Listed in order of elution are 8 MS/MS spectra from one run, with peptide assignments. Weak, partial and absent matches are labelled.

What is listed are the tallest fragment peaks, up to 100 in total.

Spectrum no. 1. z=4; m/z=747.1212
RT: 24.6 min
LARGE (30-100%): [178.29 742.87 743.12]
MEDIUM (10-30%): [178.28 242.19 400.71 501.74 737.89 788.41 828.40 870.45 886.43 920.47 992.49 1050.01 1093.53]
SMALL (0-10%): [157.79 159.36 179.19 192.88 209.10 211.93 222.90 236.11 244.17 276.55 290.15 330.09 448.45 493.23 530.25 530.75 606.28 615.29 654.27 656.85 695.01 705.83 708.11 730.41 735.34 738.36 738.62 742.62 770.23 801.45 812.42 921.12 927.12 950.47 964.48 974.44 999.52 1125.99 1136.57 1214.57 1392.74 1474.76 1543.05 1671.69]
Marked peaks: y8+ (886.43) | y9+ (999.52) | y10+ (1136.57) | y13+ (1474.76) | y13++ (737.89) | y14++ (788.41) | y16++ (920.47) | y18++ (992.49) | y19++ (1050.01) | y20++ (1093.53) | y22++ (1214.57) | b2+ (209.10) | b7++ (400.71) | b9++ (501.74) | b10++ (530.25) | b13++ (705.83) | b9-NH3++ (493.23) | b12-H2O++ (615.29) | prec-H2O++++ (742.62) | prec-NH3++++ (742.87) | b10++ isotope (530.75) | prec-NH3++++ isotope (743.12)
Candidate: HAVIHNQSN[Deamidated]GSTYTPLQHIHNGQGAFR [0.90]
Mods: deamidation on N9
Matched intensity: 46%
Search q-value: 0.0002
From protein: 2-oxoglutarate dehydrogenase E1 component (sucA, P0AFG5)
Taxon: Escherichia coli

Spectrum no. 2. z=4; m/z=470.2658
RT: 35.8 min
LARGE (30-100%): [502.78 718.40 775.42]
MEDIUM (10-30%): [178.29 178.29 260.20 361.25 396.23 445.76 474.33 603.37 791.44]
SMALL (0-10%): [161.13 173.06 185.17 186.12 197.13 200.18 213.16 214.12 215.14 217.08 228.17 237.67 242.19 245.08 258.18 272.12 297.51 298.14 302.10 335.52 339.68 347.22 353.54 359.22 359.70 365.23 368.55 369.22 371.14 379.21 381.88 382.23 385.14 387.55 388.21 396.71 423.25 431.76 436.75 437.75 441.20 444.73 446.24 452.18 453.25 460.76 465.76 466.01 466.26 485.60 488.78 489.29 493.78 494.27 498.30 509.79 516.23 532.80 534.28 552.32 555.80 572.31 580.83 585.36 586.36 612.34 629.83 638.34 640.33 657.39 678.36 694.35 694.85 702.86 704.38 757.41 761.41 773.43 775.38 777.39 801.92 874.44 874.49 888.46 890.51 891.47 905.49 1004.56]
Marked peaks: no ion series assigned
Candidate: not identified

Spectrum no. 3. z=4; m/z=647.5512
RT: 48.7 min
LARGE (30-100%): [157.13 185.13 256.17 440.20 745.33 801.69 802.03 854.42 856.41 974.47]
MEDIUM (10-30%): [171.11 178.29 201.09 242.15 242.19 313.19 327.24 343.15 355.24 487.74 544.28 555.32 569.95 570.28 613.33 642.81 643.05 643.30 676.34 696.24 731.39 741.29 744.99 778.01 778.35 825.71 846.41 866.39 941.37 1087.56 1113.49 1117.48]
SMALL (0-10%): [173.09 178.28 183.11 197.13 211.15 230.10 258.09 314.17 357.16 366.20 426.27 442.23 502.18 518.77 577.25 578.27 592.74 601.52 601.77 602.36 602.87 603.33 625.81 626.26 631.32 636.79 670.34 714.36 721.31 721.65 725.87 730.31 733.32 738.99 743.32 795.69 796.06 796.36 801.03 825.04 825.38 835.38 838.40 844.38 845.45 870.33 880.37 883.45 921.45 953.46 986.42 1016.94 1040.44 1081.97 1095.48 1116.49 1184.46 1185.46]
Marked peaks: y5+ (603.33) | y7+ (731.39) | y7++ (366.20) | y8+ (846.41) | y10+ (974.47) | y10++ (487.74) | y11+ (1087.56) | y11++ (544.28) | y12++ (625.81) | y13++ (676.34) | y14++ (725.87) | y16++ (854.42) | y16+++ (569.95) | y19++ (1016.94) | y20+++ (721.31) | y21+++ (744.99) | y22+++ (778.01) | y23+++ (801.69) | y23++++ (601.52) | y24+++ (825.38) | b2+ (185.13) | b3+ (256.17) | b4+ (355.24) | b5+ (426.27) | b6+ (555.32) | b7+ (670.34) | b9+ (880.37) | y7-NH3+ (714.36) | a2+ (157.13) | a4+ (327.24) | prec-H2O++++ (643.05) | prec-NH3++++ (643.30) | internal AAV (242.15) | internal AAVA (313.19) | internal PC[Carbamidomethyl]V (357.16) | y16+++ isotope (570.28) | y23++++ isotope (601.77) | y20+++ isotope (721.65) | y21+++ isotope (745.33) | y22+++ isotope (778.35) | y23+++ isotope (802.03) | y24+++ isotope (825.71)
Candidate: IAAVAEDGEPC[Carbamidomethyl]VTYIGADGAGHYVK plus an aluminium ion in place of three protons (+23.958 Da), site not determined [0.90]
From protein: 6-phosphogluconate dehydrogenase, decarboxylating (gnd, P00350)
Taxon: Escherichia coli

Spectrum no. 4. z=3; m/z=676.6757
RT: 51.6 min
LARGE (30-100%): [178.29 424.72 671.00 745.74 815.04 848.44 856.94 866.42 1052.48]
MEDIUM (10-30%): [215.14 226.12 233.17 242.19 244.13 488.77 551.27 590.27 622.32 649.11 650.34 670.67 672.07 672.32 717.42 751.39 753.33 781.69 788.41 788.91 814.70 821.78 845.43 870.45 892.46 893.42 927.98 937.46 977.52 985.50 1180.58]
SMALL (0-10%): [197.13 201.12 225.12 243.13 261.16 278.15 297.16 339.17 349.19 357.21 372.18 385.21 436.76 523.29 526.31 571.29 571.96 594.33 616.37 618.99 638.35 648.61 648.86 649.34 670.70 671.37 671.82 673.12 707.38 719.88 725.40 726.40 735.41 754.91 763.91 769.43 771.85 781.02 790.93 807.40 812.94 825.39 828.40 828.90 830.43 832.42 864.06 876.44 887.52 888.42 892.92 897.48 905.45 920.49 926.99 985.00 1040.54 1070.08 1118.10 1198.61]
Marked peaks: y2+ (278.15) | y3+ (349.19) | y5+ (551.27) | y6+ (650.34) | y7+ (751.39) | y8+ (848.44) | y8++ (424.72) | y9++ (488.77) | y12++ (638.35) | y13++ (719.88) | y14++ (788.41) | y15++ (845.43) | b4+ (339.17) | b6+ (590.27) | b7+ (753.33) | b8+ (866.42) | b9+ (937.46) | b10+ (1052.48) | b11+ (1180.58) | y8-H2O+ (830.43) | prec-H2O+++ (670.67) | prec-NH3+++ (671.00) | internal TV (201.12) | internal DK (244.13) | internal PTVMAA (571.29) | y14++ isotope (788.91)
Candidate: AN[Ammonia-loss]GLNHYLADKPTVMAAMK [0.70]

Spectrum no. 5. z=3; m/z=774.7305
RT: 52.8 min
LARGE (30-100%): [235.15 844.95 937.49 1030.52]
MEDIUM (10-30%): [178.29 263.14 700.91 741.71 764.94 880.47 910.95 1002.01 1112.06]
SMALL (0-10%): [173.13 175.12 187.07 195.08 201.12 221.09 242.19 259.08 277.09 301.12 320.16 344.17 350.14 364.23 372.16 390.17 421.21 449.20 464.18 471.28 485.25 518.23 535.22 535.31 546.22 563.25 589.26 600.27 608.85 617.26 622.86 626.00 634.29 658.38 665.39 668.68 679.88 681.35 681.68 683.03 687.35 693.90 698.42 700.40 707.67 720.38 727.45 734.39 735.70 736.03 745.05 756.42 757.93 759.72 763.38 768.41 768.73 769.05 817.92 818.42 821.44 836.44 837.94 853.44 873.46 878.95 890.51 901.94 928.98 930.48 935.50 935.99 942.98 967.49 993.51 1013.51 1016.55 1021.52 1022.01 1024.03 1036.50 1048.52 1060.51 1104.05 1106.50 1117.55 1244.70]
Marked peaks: y1+ (175.12) | y6+ (698.42) | y8++ (471.28) | y9++ (535.31) | y10++ (608.85) | y11++ (665.39) | y12++ (700.91) | y13++ (764.94) | y14++ (844.95) | y15++ (880.47) | y16++ (937.49) | y17++ (1002.01) | y18++ (1030.52) | y18+++ (687.35) | y19++ (1112.06) | y19+++ (741.71) | b2+ (263.14) | b3+ (320.16) | b4+ (449.20) | b5+ (563.25) | b6+ (634.29) | b10+ (1106.50) | y13-NH3++ (756.42) | y14-NH3++ (836.44) | y16-NH3++ (928.98) | y17-NH3++ (993.51) | y18-H2O++ (1021.52) | y18-NH3++ (1022.01) | b5-NH3+ (546.22) | b6-NH3+ (617.26) | a2+ (235.15) | a4+ (421.21) | prec-H2O+++ (768.73) | prec-NH3+++ (769.05) | internal GE (187.07) | internal YG (221.09) | internal GEN (301.12) | internal YGE (350.14) | internal YGEN (464.18)
Candidate: VYGENAC[Carbamidomethyl]QALFQSRPE[Methyl]AIVR [0.80]

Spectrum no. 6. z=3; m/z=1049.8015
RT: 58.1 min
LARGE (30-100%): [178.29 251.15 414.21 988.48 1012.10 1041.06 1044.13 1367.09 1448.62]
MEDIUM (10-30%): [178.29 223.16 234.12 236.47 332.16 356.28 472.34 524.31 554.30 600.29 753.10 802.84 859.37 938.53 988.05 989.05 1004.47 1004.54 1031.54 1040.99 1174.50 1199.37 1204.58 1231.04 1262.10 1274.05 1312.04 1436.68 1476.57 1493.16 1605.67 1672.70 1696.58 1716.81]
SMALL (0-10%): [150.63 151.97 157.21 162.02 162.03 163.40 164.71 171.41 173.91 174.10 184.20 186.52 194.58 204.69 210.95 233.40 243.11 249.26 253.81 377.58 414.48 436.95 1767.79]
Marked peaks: y4+ (524.31) | y12+ (1476.57) | y13++ (802.84) | y14++ (859.37) | y22++ (1274.05) | y23++ (1367.09) | y24++ (1448.62) | b2+ (251.15) | b3+ (414.21) | b4+ (600.29) | b22++ (1312.04) | a2+ (223.16)
Candidate: LHYWSLDDEQAAIKAESC[Carbamidomethyl]DDC[Carbamidomethyl]DTYLK via the M+1 peak [0.90]
Mods: carbamidomethylation on C18 and carbamidomethylation on C21
Matched intensity: 33%
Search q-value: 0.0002
From protein: Protein FdhE (fdhE, P13024)
Taxon: Escherichia coli

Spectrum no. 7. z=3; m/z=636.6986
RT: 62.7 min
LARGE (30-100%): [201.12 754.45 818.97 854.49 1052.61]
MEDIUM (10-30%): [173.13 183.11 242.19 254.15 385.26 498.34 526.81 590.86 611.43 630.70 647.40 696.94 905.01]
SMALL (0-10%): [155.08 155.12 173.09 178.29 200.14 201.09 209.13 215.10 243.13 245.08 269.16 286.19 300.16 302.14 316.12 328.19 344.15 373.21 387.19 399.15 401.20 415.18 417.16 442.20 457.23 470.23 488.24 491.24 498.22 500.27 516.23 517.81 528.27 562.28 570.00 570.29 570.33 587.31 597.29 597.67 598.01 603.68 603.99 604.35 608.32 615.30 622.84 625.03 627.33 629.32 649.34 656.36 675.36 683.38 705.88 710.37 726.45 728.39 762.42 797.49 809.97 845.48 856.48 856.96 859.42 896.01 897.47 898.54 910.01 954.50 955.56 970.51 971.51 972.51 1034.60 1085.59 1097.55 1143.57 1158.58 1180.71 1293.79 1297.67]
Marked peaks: y2+ (286.19) | y3+ (385.26) | y4+ (498.34) | y5+ (611.43) | y6+ (726.45) | y7+ (797.49) | y8+ (898.54) | y9+ (955.56) | y10+ (1052.61) | y10++ (526.81) | y11+ (1180.71) | y11++ (590.86) | y12+ (1293.79) | y12++ (647.40) | y13++ (696.94) | y14++ (754.45) | y15++ (818.97) | y16++ (854.49) | y16+++ (570.00) | y17++ (905.01) | y17+++ (603.68) | b2+ (201.12) | b4+ (401.20) | b5+ (516.23) | b6+ (615.30) | b7+ (728.39) | b8+ (856.48) | b13+ (1297.67) | b13++ (649.34) | b14++ (705.88) | b15++ (762.42) | y2-NH3+ (269.16) | y10-H2O+ (1034.60) | y10-H2O++ (517.81) | y15-H2O++ (809.97) | y16-H2O++ (845.48) | y17-H2O++ (896.01) | b2-H2O+ (183.11) | b3-H2O+ (254.15) | b5-H2O+ (498.22) | b6-H2O+ (597.29) | b7-H2O+ (710.37) | a2+ (173.13) | a4+ (373.21) | a5+ (488.24) | a6+ (587.31) | prec-H2O+++ (630.70) | internal PG (155.08) | internal TA (173.09) | internal AE (201.09) | internal DV (215.10) | internal LK (242.19) | internal ED (245.08) | internal ADI (300.16) | internal TAE (302.14) | internal AED (316.12) | internal DVL (328.19) | internal EDV (344.15) | internal AEDV (415.18) | internal TAED (417.16) | internal PGTAD (442.20) | internal EDVL (457.23) | y16+++ isotope (570.33)
Candidate: VTAEDVLKPGTADILVPR[Methyl] [0.90]
Mods: methylation on R18
Matched intensity: 88%
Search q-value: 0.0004
From protein: DNA-directed RNA polymerase subunit beta' (rpoC, P0A8T8)
Taxon: Escherichia coli

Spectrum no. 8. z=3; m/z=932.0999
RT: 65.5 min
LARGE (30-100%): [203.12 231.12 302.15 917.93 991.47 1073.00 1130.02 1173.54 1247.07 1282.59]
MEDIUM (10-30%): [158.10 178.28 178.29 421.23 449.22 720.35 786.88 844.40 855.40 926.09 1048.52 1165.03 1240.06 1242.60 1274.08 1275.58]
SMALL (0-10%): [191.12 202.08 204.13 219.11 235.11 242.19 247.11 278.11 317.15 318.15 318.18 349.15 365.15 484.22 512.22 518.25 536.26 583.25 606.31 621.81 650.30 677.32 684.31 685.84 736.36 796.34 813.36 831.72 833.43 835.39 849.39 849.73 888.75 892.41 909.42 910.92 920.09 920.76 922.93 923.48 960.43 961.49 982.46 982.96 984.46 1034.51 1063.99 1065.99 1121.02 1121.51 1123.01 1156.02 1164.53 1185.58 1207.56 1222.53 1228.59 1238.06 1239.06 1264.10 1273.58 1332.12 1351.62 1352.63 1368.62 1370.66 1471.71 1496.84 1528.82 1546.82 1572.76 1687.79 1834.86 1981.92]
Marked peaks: y5+ (606.31) | y6+ (720.35) | y7+ (833.43) | y8+ (961.49) | y9+ (1048.52) | y10+ (1185.58) | y11+ (1242.60) | y11++ (621.81) | y12+ (1370.66) | y12++ (685.84) | y13+ (1471.71) | y13++ (736.36) | y14+ (1572.76) | y14++ (786.88) | y15+ (1687.79) | y15++ (844.40) | y16+ (1834.86) | y16++ (917.93) | y17+ (1981.92) | y17++ (991.47) | y18++ (1073.00) | y19++ (1130.02) | y20++ (1173.54) | y21++ (1247.07) | y21+++ (831.72) | y22++ (1282.59) | y22+++ (855.40) | y23++ (1332.12) | b2+ (231.12) | b3+ (302.15) | b4+ (449.22) | b5+ (536.26) | b6+ (650.30) | b7+ (813.36) | b8+ (960.43) | b10+ (1222.53) | y12-NH3++ (677.32) | y15-H2O++ (835.39) | y16-NH3++ (909.42) | y17-H2O++ (982.46) | y17-NH3++ (982.96) | y18-H2O++ (1063.99) | y19-H2O++ (1121.02) | y19-NH3++ (1121.51) | y20-H2O++ (1164.53) | y20-NH3++ (1165.03) | y21-H2O++ (1238.06) | y22-H2O++ (1273.58) | y22-NH3++ (1274.08) | b5-H2O+ (518.25) | b7-NH3+ (796.34) | a2+ (203.12) | a4+ (421.23) | prec-H2O+++ (926.09) | internal AF-CO (191.12) | internal SN (202.08) | internal AF (219.11) | internal FS (235.11) | internal NY (278.11) | internal VAF (318.18) | internal FSN (349.15) | internal SNY (365.15) | internal FSNY (512.22)
Candidate: MVAFSNYFFDTTQGHSQINGC[Carbamidomethyl]TVR[Methyl] [0.85]
Mods: carbamidomethylation on C21 and methylation on R24
Matched intensity: 83%
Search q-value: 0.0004
From protein: Tryptophanase (tnaA, Q8XB34)
Taxon: Escherichia coli

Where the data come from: The biological source of the sample is Escherichia coli. Whole-cell cross-linking of E. coli, RpoB pull-down, digestion, peptide size-exclusion chromatography fractionation; LC-MS/MS on Orbitrap Fusion Lumos. Experimental condition: fraction: peptide SEC fraction 8. The enzyme used for digestion was trypsin. Mass spectrometer: Orbitrap Fusion Lumos. Fragmentation method: HCD.